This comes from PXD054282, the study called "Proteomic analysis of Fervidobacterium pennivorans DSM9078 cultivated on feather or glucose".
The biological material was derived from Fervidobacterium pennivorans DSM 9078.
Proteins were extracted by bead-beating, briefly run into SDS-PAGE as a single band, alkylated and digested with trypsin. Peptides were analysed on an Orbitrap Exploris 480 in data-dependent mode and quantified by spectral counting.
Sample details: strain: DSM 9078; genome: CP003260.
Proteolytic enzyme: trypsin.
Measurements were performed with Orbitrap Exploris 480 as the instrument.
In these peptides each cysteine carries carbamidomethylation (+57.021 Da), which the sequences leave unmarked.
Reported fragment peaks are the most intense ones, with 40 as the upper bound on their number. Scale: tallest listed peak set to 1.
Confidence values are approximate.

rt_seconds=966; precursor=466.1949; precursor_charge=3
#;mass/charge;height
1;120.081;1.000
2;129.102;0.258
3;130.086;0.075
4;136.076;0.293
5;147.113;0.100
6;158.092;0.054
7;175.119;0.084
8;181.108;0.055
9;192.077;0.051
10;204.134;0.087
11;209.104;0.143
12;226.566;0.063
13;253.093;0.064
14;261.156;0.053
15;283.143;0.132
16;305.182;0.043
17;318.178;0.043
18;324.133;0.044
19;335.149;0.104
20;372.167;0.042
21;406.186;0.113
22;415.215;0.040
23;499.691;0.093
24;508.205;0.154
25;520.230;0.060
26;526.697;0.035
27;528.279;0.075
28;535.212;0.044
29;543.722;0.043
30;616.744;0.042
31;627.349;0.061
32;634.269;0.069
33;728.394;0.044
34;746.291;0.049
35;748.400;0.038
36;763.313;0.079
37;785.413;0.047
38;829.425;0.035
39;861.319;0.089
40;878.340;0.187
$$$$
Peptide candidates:
1) FYAHDENNACR (secure)
Calculated monoisotopic mass: 1395.5626 Da
Intensity explained: 68%
Cleavages seen: 7 of 10
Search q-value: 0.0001
Protein match: Small ribosomal subunit protein uS17 (rpsQ, H9UD88)
Location: 42-52
Species: Fervidobacterium pennivorans
Observed mass: 1395.563 Da
Labelled peaks: 120.081 [immonium F], 136.076 [immonium Y], 158.092 [y1-NH3+], 175.119 [y1+], 181.108 [internal-AH-CO], 209.104 [internal-AH], 253.093 [internal-HD], 283.143 [a2+], 335.149 [y2+], 372.167 [internal-YAH], 406.186 [y3+], 499.691 [y8-NH3++], 508.205 [y8++], 520.230 [y4+], 535.212 [y9-NH3++], 543.722 [y9++], 616.744 [y10-NH3++], 746.291 [y6-NH3+], 861.319 [y7-NH3+], 878.340 [y7+]
Probable co-eluting peptide: RLEEVTGK [z=2] - 147.113 [y1+], 204.134 [y2+], 305.182 [y3+], 528.279 [b4+], 627.349 [b5+], 728.394 [b6+], 785.413 [b7+]